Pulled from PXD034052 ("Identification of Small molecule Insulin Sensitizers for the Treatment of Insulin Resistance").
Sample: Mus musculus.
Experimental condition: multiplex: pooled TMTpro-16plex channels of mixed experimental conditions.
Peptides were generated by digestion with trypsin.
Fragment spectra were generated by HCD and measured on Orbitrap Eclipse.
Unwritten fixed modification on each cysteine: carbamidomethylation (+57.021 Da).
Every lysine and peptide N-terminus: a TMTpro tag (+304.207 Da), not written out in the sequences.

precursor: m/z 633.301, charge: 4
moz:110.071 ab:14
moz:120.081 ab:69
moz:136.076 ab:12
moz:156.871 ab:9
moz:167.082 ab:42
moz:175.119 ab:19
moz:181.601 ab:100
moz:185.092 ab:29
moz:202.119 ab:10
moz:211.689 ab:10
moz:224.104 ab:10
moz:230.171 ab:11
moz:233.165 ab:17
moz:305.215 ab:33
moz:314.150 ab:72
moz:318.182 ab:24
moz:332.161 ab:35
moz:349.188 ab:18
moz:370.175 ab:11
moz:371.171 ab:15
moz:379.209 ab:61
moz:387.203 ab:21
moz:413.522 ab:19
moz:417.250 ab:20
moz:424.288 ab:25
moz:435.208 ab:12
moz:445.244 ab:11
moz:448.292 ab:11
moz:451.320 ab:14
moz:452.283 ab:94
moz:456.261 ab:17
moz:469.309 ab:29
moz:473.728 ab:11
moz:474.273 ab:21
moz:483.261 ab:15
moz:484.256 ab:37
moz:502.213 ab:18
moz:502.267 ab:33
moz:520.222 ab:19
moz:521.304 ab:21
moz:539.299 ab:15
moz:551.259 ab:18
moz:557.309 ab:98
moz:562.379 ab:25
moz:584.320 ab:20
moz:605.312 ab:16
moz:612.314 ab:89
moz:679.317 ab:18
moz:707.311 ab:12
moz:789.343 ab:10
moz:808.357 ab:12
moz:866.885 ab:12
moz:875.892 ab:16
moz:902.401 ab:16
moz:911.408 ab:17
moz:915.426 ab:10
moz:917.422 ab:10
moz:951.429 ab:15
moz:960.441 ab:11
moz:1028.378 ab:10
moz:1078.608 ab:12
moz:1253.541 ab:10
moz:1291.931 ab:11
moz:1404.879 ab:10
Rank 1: FCPAGVYEFVPLEQGDGFR and a potassium ion in place of a proton (+37.956 Da), position not fixed by the fragments
Estimated confidence: probable
Protein: Electron transfer flavoprotein-ubiquinone oxidoreductase, mitochondrial (Etfdh, Q921G7); Location: 559-577; Organism: Mus musculus; Observed mass: 2529.175 Da
Matched peaks:
175.119,y1
379.209,y3
551.259,y5
679.317,y6
808.357,y7
875.892,y15^2
911.408,y16^2
452.283,b1
612.314,b2
707.311,y12-H2O^2
789.343,y13-NH3^2
866.885,y15-H2O^2
902.401,y16-H2O^2
951.429,y17-NH3^2
424.288,a1
584.320,a2
120.081,imm(F)
136.076,imm(Y)
305.215,whole tag